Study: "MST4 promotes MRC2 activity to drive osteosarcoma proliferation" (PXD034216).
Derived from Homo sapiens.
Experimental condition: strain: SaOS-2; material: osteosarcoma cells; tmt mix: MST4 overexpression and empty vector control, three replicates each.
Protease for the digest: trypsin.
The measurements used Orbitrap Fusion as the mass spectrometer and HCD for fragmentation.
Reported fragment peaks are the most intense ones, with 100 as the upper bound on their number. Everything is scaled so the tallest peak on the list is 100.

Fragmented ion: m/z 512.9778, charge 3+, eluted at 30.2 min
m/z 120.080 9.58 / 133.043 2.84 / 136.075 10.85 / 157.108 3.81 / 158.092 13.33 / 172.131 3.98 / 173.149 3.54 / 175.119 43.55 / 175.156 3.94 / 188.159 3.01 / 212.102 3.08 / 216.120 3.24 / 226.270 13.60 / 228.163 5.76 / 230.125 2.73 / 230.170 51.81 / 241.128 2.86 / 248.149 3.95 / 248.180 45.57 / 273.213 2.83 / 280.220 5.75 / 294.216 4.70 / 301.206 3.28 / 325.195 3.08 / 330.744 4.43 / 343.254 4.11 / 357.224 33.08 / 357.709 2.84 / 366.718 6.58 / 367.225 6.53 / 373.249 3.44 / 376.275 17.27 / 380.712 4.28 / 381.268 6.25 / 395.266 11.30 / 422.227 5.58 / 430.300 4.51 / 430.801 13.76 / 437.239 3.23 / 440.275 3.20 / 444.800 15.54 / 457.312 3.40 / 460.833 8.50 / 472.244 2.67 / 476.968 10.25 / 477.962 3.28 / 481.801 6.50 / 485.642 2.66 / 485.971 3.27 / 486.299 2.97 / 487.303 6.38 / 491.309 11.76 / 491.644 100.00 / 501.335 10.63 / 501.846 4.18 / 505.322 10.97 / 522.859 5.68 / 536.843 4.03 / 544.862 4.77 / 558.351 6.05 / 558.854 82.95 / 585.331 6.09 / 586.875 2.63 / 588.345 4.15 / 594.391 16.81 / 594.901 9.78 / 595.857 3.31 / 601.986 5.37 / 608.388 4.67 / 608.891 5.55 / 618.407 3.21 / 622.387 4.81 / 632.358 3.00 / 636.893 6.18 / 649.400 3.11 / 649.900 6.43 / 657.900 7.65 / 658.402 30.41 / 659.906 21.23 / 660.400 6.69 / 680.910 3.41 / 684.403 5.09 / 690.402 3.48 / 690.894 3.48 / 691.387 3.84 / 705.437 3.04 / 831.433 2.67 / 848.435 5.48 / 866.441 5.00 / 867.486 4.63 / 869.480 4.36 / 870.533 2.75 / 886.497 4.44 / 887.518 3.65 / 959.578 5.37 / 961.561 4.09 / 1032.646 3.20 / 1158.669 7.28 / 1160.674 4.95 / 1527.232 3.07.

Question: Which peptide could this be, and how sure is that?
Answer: [TMT6plex]-K[TMT6plex]TTVLDVM[Oxidation]R
Match confidence: 98%

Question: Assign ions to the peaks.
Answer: precursor-CH4SO+++ (491.64), b6++ (558.85), tag ion (230.17), y1 (175.12), y3-CH4SO (357.22), b4++ (444.80), y1-NH3 (158.09), b3++ (395.27), b5++ (501.34), y5-CH4SO (585.33), b7++ isotope (608.89), y6-CH4SO (684.40), b1++ (294.22), b7++ (608.39), y8-CH4SO (886.50), y1-H2O (157.11), y7-H2O (831.43)

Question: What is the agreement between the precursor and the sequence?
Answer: The calculated value is m/z 512.9776, and the resulting error is +0.3 ppm.

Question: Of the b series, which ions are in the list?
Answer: b1, b3, b4, b5, b6 and b7.

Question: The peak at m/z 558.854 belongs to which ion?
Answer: Ion b6++ is the peak at m/z 558.854: the first 6 residues (KTTVLD), charge 2+.